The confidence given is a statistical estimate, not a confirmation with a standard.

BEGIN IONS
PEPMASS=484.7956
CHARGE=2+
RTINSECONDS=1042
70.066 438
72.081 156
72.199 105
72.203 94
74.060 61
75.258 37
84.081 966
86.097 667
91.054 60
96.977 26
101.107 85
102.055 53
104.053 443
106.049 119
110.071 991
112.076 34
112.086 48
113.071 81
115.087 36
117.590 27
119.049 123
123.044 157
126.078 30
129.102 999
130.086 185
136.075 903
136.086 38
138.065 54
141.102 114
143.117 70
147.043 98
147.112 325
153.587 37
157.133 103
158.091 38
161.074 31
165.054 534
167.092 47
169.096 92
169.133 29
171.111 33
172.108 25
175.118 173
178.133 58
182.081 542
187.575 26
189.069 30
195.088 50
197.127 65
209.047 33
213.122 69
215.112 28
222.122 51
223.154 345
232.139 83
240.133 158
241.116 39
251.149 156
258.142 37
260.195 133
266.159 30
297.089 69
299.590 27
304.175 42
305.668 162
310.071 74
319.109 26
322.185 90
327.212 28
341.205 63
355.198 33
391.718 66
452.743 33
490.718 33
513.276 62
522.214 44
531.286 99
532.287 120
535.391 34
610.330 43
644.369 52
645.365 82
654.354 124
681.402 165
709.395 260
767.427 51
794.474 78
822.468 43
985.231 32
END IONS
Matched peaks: y_1 +K = 147.112, y_2 +I = 260.195, b_2 +GL = 171.111, b_3 +R = 327.212, b_5 +GE = 513.276, b_6 +P = 610.330, b_6²⁺ = 305.668, b_7 +V = 709.395, b_7²⁺ = 355.198, y_1-H2O = 129.102, y_1-NH3 = 130.086, a_2 = 143.117, a_7 = 681.402, immonium P = 70.066, immonium V = 72.081, immonium K-NH3 = 84.081, immonium L/I = 86.097, immonium K = 101.107, immonium E = 102.055, immonium R-NH3 = 112.086
First choice: GLRGEPVIK, very strong, 99%
Monoisotopic mass: 967.5815 Da; Matched intensity: 39%; Organism: Nitrospira moscoviensis; Order not shown by the fragments: G1-L2, G4-E5

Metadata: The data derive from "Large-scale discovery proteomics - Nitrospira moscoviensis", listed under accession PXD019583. Sample origin: Nitrospira moscoviensis. The sample: run type: fraction series; strain: M-1; genome: NZ_CP011801.1; material: cells; medium: NOB mineral salts medium with nitrite; setting: membrane bioreactor, steady state; extract: soluble protein fraction, high pH reversed-phase fractionated; fraction: high pH fraction 3. The peptides come from proteins digested with trypsin. The mass spectrometer used for acquisition was Q Exactive.